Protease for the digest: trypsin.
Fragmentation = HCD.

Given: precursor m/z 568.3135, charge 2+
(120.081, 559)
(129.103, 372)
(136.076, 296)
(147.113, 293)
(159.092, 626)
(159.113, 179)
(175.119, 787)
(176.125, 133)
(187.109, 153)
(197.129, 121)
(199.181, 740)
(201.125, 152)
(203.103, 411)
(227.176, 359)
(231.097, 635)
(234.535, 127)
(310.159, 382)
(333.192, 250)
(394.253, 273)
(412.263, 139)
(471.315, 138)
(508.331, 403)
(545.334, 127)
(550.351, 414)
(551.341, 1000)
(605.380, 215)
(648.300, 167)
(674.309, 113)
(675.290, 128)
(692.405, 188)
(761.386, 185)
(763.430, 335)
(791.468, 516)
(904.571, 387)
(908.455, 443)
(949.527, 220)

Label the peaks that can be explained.
ion	m/z
W immonium	159.092
F immonium	120.081
y1-H2O	129.103
y7	763.430
y1	147.113
y8	949.527
y6	692.405
b7	761.386
a2	159.113
b2	187.109
y5	545.334

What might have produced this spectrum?
VSWAFGLIDK
Chance of being right: 99%

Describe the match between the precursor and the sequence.
Expected m/z 568.3109; deviation +4.5 ppm.

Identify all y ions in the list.
y1, y5, y6, y7 and y8.

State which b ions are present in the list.
b2 and b7.

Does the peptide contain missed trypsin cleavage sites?
No missed cleavages.